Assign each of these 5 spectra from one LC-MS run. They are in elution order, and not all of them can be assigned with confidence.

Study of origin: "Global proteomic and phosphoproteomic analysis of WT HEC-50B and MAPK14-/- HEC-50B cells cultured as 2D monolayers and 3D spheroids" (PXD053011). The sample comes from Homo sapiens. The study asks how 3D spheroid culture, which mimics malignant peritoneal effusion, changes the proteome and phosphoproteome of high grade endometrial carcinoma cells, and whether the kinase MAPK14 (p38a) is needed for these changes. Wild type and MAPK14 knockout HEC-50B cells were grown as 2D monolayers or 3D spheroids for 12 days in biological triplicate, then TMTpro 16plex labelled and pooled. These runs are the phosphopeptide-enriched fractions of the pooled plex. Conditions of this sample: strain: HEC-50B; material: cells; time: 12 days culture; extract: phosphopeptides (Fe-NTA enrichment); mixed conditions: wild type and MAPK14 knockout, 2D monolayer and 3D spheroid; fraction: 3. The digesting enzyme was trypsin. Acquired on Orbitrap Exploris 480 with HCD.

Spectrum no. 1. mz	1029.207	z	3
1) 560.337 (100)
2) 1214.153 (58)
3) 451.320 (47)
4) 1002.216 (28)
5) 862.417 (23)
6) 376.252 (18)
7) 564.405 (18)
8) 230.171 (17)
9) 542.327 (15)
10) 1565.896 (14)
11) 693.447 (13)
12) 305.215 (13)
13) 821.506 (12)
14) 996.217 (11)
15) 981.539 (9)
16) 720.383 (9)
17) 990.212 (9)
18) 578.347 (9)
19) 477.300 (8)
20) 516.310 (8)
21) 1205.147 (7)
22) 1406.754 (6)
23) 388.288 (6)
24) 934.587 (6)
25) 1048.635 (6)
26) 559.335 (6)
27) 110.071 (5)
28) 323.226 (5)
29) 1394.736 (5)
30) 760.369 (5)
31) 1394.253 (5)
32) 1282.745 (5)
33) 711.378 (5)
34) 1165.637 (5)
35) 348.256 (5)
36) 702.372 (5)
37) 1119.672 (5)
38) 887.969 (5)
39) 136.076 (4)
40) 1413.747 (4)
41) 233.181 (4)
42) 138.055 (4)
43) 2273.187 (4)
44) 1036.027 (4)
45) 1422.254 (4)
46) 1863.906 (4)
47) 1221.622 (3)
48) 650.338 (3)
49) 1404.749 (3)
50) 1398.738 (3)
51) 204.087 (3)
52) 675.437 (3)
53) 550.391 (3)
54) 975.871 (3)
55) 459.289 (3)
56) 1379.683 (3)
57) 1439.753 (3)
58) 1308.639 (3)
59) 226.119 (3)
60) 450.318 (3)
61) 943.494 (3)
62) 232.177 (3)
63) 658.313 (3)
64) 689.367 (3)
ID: [TMTpro]-ATT[Phospho]PPNQGRPDSPVYANLQELK[TMTpro] with an M+1 precursor (likely); or [TMTpro]-ATTPPNQGRPDS[Phospho]PVYANLQELK[TMTpro] with an M+1 precursor (long shot)
Same sequence; the site is what is uncertain.
Peaks accounted for, taking the likeliest candidate:
1) 560.337 (100) = y7++
2) 1214.153 (58) = y19++
3) 451.320 (47) = y1
4) 1002.216 (28) = ?
5) 862.417 (23) = ?
6) 376.252 (18) = b1
7) 564.405 (18) = y2
8) 230.171 (17) = ?
9) 542.327 (15) = ?
10) 1565.896 (14) = y11
11) 693.447 (13) = y3
12) 305.215 (13) = cleaved tag
13) 821.506 (12) = y4
14) 996.217 (11) = parent-H3PO4+++
15) 981.539 (9) = ?
16) 720.383 (9) = ?
17) 990.212 (9) = ?
18) 578.347 (9) = ?
19) 477.300 (8) = b2
20) 516.310 (8) = y6-NH3++
21) 1205.147 (7) = y19-H2O++
22) 1406.754 (6) = ?
23) 388.288 (6) = ?
24) 934.587 (6) = y5
25) 1048.635 (6) = y6
26) 559.335 (6) = ?
27) 110.071 (5) = ?
28) 323.226 (5) = ?
29) 1394.736 (5) = ?
30) 760.369 (5) = b11++
31) 1394.253 (5) = ?
32) 1282.745 (5) = y8
33) 711.378 (5) = b11-H3PO4++
34) 1165.637 (5) = y18++
35) 348.256 (5) = a1
36) 702.372 (5) = ?
37) 1119.672 (5) = y7
38) 887.969 (5) = ?
39) 136.076 (4) = immonium Y
40) 1413.747 (4) = ?
41) 233.181 (4) = ?
42) 138.055 (4) = ?
43) 2273.187 (4) = ?
44) 1036.027 (4) = ?
45) 1422.254 (4) = ?
46) 1863.906 (4) = ?
47) 1221.622 (3) = ?
48) 650.338 (3) = int(PPNQGR)
49) 1404.749 (3) = ?
50) 1398.738 (3) = ?
51) 204.087 (3) = ?
52) 675.437 (3) = y3-H2O
53) 550.391 (3) = ?
54) 975.871 (3) = ?
55) 459.289 (3) = b2-H2O
56) 1379.683 (3) = ?
57) 1439.753 (3) = ?
58) 1308.639 (3) = b21-H2O++
59) 226.119 (3) = ?
60) 450.318 (3) = ?
61) 943.494 (3) = ?
62) 232.177 (3) = ?
63) 658.313 (3) = b3
64) 689.367 (3) = ?

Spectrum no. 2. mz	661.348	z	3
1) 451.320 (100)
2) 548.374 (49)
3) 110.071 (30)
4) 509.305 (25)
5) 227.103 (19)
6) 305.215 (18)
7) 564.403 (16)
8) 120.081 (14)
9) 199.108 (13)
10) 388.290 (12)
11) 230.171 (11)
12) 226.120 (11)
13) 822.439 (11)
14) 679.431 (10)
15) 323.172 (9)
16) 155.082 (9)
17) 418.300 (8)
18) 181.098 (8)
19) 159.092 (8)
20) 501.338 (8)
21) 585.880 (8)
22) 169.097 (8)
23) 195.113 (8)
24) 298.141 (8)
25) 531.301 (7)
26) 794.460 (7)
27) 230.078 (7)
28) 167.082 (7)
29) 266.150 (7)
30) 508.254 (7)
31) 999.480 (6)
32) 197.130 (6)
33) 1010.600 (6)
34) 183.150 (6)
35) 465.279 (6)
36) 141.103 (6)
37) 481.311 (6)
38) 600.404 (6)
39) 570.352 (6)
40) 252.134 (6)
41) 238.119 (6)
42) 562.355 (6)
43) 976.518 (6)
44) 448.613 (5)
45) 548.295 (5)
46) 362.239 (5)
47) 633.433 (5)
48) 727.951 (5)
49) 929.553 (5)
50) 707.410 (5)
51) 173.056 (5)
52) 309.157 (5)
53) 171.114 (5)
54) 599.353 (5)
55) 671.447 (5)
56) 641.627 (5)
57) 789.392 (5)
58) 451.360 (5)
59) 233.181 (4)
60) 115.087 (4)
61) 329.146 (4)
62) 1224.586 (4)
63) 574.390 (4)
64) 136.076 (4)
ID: [TMTpro]-GFPTDAT[Phospho]LDDIK[TMTpro] with an M+1 precursor (very likely)
Molecular formula: C73[13C]14H140N15[15N]4O30P
Monoisotopic mass: 1980.0102 Da
Bond coverage: 8 of 11
Peaks accounted for:
1) 451.320 (100) = y1
2) 548.374 (49) = ?
3) 110.071 (30) = ?
4) 509.305 (25) = b2
5) 227.103 (19) = ?
6) 305.215 (18) = cleaved tag
7) 564.403 (16) = y2
8) 120.081 (14) = immonium F
9) 199.108 (13) = ?
10) 388.290 (12) = ?
11) 230.171 (11) = ?
12) 226.120 (11) = ?
13) 822.439 (11) = b5
14) 679.431 (10) = y3
15) 323.172 (9) = ?
16) 155.082 (9) = ?
17) 418.300 (8) = ?
18) 181.098 (8) = ?
19) 159.092 (8) = ?
20) 501.338 (8) = ?
21) 585.880 (8) = ?
22) 169.097 (8) = ?
23) 195.113 (8) = ?
24) 298.141 (8) = ?
25) 531.301 (7) = ?
26) 794.460 (7) = y4
27) 230.078 (7) = ?
28) 167.082 (7) = ?
29) 266.150 (7) = ?
30) 508.254 (7) = ?
31) 999.480 (6) = ?
32) 197.130 (6) = ?
33) 1010.600 (6) = ?
34) 183.150 (6) = ?
35) 465.279 (6) = ?
36) 141.103 (6) = ?
37) 481.311 (6) = a2
38) 600.404 (6) = ?
39) 570.352 (6) = ?
40) 252.134 (6) = ?
41) 238.119 (6) = ?
42) 562.355 (6) = ?
43) 976.518 (6) = b7-H3PO4
44) 448.613 (5) = ?
45) 548.295 (5) = ?
46) 362.239 (5) = b1
47) 633.433 (5) = ?
48) 727.951 (5) = ?
49) 929.553 (5) = ?
50) 707.410 (5) = b4
51) 173.056 (5) = ?
52) 309.157 (5) = ?
53) 171.114 (5) = ?
54) 599.353 (5) = ?
55) 671.447 (5) = ?
56) 641.627 (5) = ?
57) 789.392 (5) = ?
58) 451.360 (5) = ?
59) 233.181 (4) = ?
60) 115.087 (4) = ?
61) 329.146 (4) = ?
62) 1224.586 (4) = ?
63) 574.390 (4) = ?
64) 136.076 (4) = ?

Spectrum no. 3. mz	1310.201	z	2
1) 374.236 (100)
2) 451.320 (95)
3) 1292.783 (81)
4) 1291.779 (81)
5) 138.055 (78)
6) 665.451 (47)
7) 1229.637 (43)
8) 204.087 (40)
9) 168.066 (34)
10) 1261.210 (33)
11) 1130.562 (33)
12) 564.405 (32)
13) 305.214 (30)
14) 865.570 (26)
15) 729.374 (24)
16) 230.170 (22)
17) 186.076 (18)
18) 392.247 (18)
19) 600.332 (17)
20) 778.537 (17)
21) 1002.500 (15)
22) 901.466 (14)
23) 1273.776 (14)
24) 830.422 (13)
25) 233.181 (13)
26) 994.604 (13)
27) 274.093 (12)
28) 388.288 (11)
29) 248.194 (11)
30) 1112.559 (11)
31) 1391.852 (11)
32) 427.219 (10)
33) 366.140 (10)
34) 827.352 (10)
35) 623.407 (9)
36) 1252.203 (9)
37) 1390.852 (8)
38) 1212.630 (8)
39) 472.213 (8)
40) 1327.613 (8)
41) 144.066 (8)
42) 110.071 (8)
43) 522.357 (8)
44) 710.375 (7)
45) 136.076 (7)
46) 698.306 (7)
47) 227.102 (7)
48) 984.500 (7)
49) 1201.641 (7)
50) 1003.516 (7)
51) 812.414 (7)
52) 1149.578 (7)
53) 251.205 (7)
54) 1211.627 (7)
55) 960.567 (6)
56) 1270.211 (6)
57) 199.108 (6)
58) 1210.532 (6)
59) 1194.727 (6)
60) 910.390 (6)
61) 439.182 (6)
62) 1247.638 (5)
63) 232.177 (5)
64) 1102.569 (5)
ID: [TMTpro]-S[Phospho]PEETATQVPSLESLTLK[TMTpro] with an M+1 precursor (near certain)
Molecular formula: C99[13C]14H191N22[15N]4O41P
Monoisotopic mass: 2617.3749 Da
Bond coverage: 12 of 17
Peaks accounted for:
1) 374.236 (100) = ?
2) 451.320 (95) = y1
3) 1292.783 (81) = y9 isotope
4) 1291.779 (81) = y9
5) 138.055 (78) = ?
6) 665.451 (47) = y3
7) 1229.637 (43) = b9-H3PO4
8) 204.087 (40) = ?
9) 168.066 (34) = ?
10) 1261.210 (33) = ?
11) 1130.562 (33) = b8-H3PO4
12) 564.405 (32) = y2
13) 305.214 (30) = cleaved tag
14) 865.570 (26) = y5
15) 729.374 (24) = b4-H3PO4
16) 230.170 (22) = ?
17) 186.076 (18) = ?
18) 392.247 (18) = ?
19) 600.332 (17) = b3-H3PO4
20) 778.537 (17) = y4
21) 1002.500 (15) = b7-H3PO4
22) 901.466 (14) = b6-H3PO4
23) 1273.776 (14) = y9-H2O
24) 830.422 (13) = b5-H3PO4
25) 233.181 (13) = ?
26) 994.604 (13) = y6
27) 274.093 (12) = ?
28) 388.288 (11) = ?
29) 248.194 (11) = ?
30) 1112.559 (11) = ?
31) 1391.852 (11) = y10 isotope
32) 427.219 (10) = int(PSLE)
33) 366.140 (10) = ?
34) 827.352 (10) = b4
35) 623.407 (9) = ?
36) 1252.203 (9) = ?
37) 1390.852 (8) = y10
38) 1212.630 (8) = ?
39) 472.213 (8) = b1
40) 1327.613 (8) = b9
41) 144.066 (8) = ?
42) 110.071 (8) = ?
43) 522.357 (8) = ?
44) 710.375 (7) = ?
45) 136.076 (7) = ?
46) 698.306 (7) = b3
47) 227.102 (7) = int(PE)
48) 984.500 (7) = ?
49) 1201.641 (7) = ?
50) 1003.516 (7) = ?
51) 812.414 (7) = ?
52) 1149.578 (7) = ?
53) 251.205 (7) = ?
54) 1211.627 (7) = ?
55) 960.567 (6) = ?
56) 1270.211 (6) = ?
57) 199.108 (6) = int(PE-CO)
58) 1210.532 (6) = b8-H2O
59) 1194.727 (6) = y8
60) 910.390 (6) = b5-H2O
61) 439.182 (6) = ?
62) 1247.638 (5) = ?
63) 232.177 (5) = ?
64) 1102.569 (5) = ?

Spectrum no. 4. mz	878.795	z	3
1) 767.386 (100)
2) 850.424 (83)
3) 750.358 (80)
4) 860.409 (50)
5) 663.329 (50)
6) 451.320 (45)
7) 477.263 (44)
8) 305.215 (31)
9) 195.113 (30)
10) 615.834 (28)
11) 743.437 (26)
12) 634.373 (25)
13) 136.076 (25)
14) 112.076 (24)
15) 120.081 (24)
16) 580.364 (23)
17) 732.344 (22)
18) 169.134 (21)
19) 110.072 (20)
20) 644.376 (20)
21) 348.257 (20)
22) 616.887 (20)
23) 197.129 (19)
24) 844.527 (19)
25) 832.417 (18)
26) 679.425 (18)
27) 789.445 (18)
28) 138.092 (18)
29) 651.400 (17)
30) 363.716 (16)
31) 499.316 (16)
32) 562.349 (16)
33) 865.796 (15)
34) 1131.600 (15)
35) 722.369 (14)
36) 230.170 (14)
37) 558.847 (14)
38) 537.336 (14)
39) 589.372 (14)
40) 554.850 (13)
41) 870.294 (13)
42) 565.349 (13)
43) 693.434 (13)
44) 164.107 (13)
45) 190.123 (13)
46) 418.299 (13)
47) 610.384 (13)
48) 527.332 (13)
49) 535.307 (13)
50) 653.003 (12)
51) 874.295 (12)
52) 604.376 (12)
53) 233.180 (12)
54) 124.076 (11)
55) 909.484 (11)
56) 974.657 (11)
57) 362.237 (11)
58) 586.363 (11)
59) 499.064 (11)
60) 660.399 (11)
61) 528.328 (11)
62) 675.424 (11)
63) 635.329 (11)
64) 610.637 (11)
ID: [TMTpro]-LQNELDNVS[Phospho]TLLEEAEK[TMTpro] with an M+1 precursor (toss-up); or [TMTpro]-LQNELDNVST[Phospho]LLEEAEK[TMTpro] with an M+1 precursor (toss-up)
Same sequence; the site is what is uncertain.
Peaks accounted for, taking the likeliest candidate:
1) 767.386 (100) = ?
2) 850.424 (83) = ?
3) 750.358 (80) = ?
4) 860.409 (50) = ?
5) 663.329 (50) = ?
6) 451.320 (45) = y1
7) 477.263 (44) = ?
8) 305.215 (31) = cleaved tag
9) 195.113 (30) = ?
10) 615.834 (28) = ?
11) 743.437 (26) = ?
12) 634.373 (25) = y3-NH3
13) 136.076 (25) = ?
14) 112.076 (24) = ?
15) 120.081 (24) = ?
16) 580.364 (23) = y2
17) 732.344 (22) = ?
18) 169.134 (21) = ?
19) 110.072 (20) = ?
20) 644.376 (20) = ?
21) 348.257 (20) = ?
22) 616.887 (20) = ?
23) 197.129 (19) = ?
24) 844.527 (19) = ?
25) 832.417 (18) = ?
26) 679.425 (18) = ?
27) 789.445 (18) = b4
28) 138.092 (18) = ?
29) 651.400 (17) = y3
30) 363.716 (16) = ?
31) 499.316 (16) = ?
32) 562.349 (16) = y2-H2O
33) 865.796 (15) = ?
34) 1131.600 (15) = b7
35) 722.369 (14) = ?
36) 230.170 (14) = ?
37) 558.847 (14) = ?
38) 537.336 (14) = ?
39) 589.372 (14) = ?
40) 554.850 (13) = ?
41) 870.294 (13) = ?
42) 565.349 (13) = ?
43) 693.434 (13) = ?
44) 164.107 (13) = ?
45) 190.123 (13) = ?
46) 418.299 (13) = b1
47) 610.384 (13) = ?
48) 527.332 (13) = ?
49) 535.307 (13) = ?
50) 653.003 (12) = ?
51) 874.295 (12) = ?
52) 604.376 (12) = ?
53) 233.180 (12) = ?
54) 124.076 (11) = ?
55) 909.484 (11) = y5
56) 974.657 (11) = ?
57) 362.237 (11) = ?
58) 586.363 (11) = ?
59) 499.064 (11) = ?
60) 660.399 (11) = b3
61) 528.328 (11) = ?
62) 675.424 (11) = ?
63) 635.329 (11) = ?
64) 610.637 (11) = ?

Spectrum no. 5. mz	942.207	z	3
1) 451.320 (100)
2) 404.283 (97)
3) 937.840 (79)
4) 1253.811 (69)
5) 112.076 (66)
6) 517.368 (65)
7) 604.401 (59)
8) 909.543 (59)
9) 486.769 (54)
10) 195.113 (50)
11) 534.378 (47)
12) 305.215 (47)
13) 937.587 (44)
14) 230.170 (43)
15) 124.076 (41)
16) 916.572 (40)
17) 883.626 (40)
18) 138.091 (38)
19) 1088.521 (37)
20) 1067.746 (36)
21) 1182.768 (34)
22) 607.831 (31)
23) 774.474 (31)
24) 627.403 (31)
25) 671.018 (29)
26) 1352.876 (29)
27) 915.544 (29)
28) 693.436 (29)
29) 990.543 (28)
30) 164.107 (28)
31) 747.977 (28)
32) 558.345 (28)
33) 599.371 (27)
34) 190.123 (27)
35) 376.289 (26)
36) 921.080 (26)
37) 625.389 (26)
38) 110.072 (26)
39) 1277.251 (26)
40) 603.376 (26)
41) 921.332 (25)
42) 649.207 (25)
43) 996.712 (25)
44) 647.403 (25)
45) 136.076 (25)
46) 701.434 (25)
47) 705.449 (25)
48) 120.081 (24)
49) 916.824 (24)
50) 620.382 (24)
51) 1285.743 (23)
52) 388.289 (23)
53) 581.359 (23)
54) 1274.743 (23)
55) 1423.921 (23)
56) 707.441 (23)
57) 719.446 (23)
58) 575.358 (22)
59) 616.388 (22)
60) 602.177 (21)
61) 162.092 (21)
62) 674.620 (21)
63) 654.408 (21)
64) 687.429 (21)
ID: [TMTpro]-VLSTS[Phospho]TDLEAAVADALK[TMTpro]K[TMTpro] (likely); or [TMTpro]-VLSTST[Phospho]DLEAAVADALK[TMTpro]K[TMTpro] (long shot)
Same sequence; the site is what is uncertain.
Peaks accounted for, taking the likeliest candidate:
1) 451.320 (100) = y1
2) 404.283 (97) = b1
3) 937.840 (79) = ?
4) 1253.811 (69) = y6
5) 112.076 (66) = ?
6) 517.368 (65) = b2
7) 604.401 (59) = b3
8) 909.543 (59) = parent-H3PO4+++
9) 486.769 (54) = ?
10) 195.113 (50) = ?
11) 534.378 (47) = y4++
12) 305.215 (47) = cleaved tag
13) 937.587 (44) = ?
14) 230.170 (43) = ?
15) 124.076 (41) = ?
16) 916.572 (40) = ?
17) 883.626 (40) = y2
18) 138.091 (38) = ?
19) 1088.521 (37) = b7
20) 1067.746 (36) = y4
21) 1182.768 (34) = y5
22) 607.831 (31) = ?
23) 774.474 (31) = b5-H3PO4
24) 627.403 (31) = y6++
25) 671.018 (29) = ?
26) 1352.876 (29) = y7
27) 915.544 (29) = ?
28) 693.436 (29) = ?
29) 990.543 (28) = b7-H3PO4
30) 164.107 (28) = ?
31) 747.977 (28) = y9++
32) 558.345 (28) = ?
33) 599.371 (27) = ?
34) 190.123 (27) = ?
35) 376.289 (26) = a1
36) 921.080 (26) = ?
37) 625.389 (26) = ?
38) 110.072 (26) = ?
39) 1277.251 (26) = ?
40) 603.376 (26) = ?
41) 921.332 (25) = ?
42) 649.207 (25) = ?
43) 996.712 (25) = y3
44) 647.403 (25) = ?
45) 136.076 (25) = ?
46) 701.434 (25) = ?
47) 705.449 (25) = b4
48) 120.081 (24) = ?
49) 916.824 (24) = ?
50) 620.382 (24) = ?
51) 1285.743 (23) = ?
52) 388.289 (23) = ?
53) 581.359 (23) = ?
54) 1274.743 (23) = ?
55) 1423.921 (23) = y8
56) 707.441 (23) = ?
57) 719.446 (23) = ?
58) 575.358 (22) = ?
59) 616.388 (22) = ?
60) 602.177 (21) = ?
61) 162.092 (21) = ?
62) 674.620 (21) = ?
63) 654.408 (21) = ?
64) 687.429 (21) = b4-H2O